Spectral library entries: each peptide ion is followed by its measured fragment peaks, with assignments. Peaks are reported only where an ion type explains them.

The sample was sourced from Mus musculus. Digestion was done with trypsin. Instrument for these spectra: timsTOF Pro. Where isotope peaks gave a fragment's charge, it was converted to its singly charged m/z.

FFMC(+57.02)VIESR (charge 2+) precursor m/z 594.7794
262.15[8] y2
439.14[6] internal-FMC(+57.02)
504.28[33] y4
603.34[38] y5
685.29[10] b5
763.38[83] y6
894.42[100] y7
1041.49[37] y8
Match probability: 0.99